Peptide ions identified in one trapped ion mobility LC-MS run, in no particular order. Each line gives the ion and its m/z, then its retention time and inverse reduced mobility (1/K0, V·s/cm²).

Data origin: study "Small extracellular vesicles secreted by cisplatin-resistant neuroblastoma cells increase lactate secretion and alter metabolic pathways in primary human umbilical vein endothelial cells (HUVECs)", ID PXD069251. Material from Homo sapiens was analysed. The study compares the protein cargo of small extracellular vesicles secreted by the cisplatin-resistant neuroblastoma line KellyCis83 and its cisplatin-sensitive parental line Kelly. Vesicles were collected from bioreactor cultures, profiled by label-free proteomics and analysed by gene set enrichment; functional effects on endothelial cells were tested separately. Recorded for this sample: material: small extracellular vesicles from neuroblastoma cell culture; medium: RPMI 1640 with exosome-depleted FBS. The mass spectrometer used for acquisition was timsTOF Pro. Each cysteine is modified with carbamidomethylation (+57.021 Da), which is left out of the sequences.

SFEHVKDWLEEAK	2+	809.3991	30.3	1.089
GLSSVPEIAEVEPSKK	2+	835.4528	27.7	1.130
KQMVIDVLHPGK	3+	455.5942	22.1	0.767
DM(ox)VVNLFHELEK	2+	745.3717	39.5	1.069
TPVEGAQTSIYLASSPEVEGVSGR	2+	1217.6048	35.7	1.272
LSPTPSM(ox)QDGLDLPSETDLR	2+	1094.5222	35.8	1.207
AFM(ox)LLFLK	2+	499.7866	47.8	0.855
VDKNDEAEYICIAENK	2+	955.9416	25.1	1.128
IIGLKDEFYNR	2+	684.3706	27.8	0.994
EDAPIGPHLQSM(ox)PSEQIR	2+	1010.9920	23.2	1.136
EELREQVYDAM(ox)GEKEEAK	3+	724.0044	15.0	0.964
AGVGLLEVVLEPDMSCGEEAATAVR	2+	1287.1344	54.0	1.339
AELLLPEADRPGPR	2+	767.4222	26.3	1.027
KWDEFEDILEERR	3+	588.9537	35.5	0.830
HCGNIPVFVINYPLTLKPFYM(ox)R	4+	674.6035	49.4	0.932
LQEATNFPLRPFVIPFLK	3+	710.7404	55.2	0.889
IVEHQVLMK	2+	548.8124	13.6	0.905
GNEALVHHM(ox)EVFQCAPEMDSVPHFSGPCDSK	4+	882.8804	31.3	1.048
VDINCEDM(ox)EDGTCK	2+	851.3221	14.4	1.044
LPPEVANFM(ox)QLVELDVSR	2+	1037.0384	53.5	1.187
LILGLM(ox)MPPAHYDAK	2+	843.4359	37.5	1.139
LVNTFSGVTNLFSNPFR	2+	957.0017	54.1	1.166
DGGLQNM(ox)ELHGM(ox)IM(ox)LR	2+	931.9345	26.0	1.164
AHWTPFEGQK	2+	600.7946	18.5	0.917
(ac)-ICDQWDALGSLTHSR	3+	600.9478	42.2	0.897
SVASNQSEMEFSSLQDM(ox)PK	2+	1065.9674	28.6	1.180
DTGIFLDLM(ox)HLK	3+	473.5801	42.1	0.804
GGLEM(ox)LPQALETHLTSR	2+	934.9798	38.2	1.148
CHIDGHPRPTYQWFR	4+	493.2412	20.6	0.824
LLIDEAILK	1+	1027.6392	40.3	1.286
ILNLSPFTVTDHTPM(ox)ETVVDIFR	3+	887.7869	53.9	1.004
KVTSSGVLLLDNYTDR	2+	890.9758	31.8	1.118
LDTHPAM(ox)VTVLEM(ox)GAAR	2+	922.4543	24.5	1.125
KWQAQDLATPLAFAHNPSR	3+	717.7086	32.5	0.988
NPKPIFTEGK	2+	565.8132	13.0	0.926
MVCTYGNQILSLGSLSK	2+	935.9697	42.2	1.141
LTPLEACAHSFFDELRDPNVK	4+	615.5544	45.4	0.898
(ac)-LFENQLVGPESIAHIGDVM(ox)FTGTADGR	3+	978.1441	54.3	1.014
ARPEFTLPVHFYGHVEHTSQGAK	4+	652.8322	26.2	0.900
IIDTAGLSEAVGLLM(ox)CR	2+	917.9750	49.4	1.144
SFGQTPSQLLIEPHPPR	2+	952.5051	32.6	1.184
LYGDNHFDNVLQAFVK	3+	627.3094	45.5	0.836
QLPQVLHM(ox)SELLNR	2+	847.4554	30.9	1.123
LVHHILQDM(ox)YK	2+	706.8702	13.0	1.009